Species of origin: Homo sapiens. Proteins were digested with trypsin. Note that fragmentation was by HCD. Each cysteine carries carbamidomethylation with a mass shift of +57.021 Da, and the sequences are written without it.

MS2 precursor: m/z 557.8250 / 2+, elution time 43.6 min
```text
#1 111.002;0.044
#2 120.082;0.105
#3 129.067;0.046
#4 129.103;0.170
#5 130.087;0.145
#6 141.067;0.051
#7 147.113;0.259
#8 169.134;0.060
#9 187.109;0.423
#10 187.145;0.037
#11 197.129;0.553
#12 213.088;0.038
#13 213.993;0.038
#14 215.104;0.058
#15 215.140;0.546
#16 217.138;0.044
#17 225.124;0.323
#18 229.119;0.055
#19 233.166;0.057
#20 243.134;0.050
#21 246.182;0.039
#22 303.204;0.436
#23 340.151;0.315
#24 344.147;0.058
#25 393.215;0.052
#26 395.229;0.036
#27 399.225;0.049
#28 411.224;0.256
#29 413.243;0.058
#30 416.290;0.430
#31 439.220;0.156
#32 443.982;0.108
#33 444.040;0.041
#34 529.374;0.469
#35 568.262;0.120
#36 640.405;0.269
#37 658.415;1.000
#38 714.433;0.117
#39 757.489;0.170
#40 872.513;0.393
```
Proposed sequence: ELDVQ[Deamidated]IIGVK
Match probability: 99%
Could also be: none found
Formula: C50H87N11O17
Mass error: +6.5 ppm
Intensity explained: 74%
Protein match: Antizyme inhibitor 1 (AZIN1, O14977)
Position in protein: 186-195
Species: Homo sapiens
Peaks accounted for: y1+ at 147.113 | y2+ at 246.182 | y3+ at 303.204 | y4+ at 416.290 | y5+ at 529.374 | y6+ at 658.415 | y7+ at 757.489 | y8+ at 872.513 | b2+ at 243.134 | y1-H2O+ at 129.103 | y1-NH3+ at 130.087 | b2-H2O+ at 225.124 | b3-H2O+ at 340.151 | b4-H2O+ at 439.220 | b5-H2O+ at 568.262 | a2+ at 215.140 | internal DV-CO at 187.109 | internal DV at 215.104 | internal LD at 229.119 | internal DVQ[Deamidated] at 344.147 | internal Q[Deamidated]IIG at 413.243